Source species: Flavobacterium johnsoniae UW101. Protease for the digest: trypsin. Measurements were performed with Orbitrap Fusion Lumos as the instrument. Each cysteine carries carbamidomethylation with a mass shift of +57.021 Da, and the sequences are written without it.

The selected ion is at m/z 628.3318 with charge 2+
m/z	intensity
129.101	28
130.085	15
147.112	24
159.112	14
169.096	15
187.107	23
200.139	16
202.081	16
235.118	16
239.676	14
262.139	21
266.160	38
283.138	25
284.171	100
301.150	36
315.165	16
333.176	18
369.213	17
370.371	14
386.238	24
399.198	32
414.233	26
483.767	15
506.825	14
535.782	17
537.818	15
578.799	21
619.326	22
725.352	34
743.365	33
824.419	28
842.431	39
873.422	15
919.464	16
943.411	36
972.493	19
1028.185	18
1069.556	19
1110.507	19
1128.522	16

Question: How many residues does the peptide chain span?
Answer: It has 11 residues.

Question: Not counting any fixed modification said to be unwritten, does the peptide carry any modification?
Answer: Yes, as follows: deamidation on N9.

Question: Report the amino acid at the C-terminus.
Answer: Lysine (K)

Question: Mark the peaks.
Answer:
* 147.112 = y1 +K
* 284.171 = y2 +H
* 399.198 = y3 +N(deam)
* 743.365 = y6 +DTK
* 842.431 = y7 +V
* 1069.556 = y9 +NL
* 578.799 = y10(2+) +S
* 187.107 = b2 +VS
* 301.150 = b3 +N
* 414.233 = b4 +L
* 972.493 = b9
* 129.101 = y1-H2O
* 130.085 = y1-NH3
* 266.160 = y2-H2O
* 725.352 = y6-H2O
* 824.419 = y7-H2O
* 169.096 = b2-H2O
* 283.138 = b3-H2O
* 159.112 = a2
* 386.238 = a4
* 619.326 = precursor-H2O(2+)
* 202.081 = int. SN
* 315.165 = int. SNL

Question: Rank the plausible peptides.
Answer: VSNLVDTKN(deam)HK (99%)

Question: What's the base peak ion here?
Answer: m/z 284.171 corresponds to y2, i.e. the last 2 residues (HK), charge 1+.

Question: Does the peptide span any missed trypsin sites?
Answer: Cleavage did not occur after K8; the total is 1.

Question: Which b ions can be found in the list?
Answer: b2, b3, b4 and b9.

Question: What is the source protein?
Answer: Peptidase family S9B, dipeptidylpeptidase IV domain protein (Fjoh_1419, A5FK22), residues 75 to 85.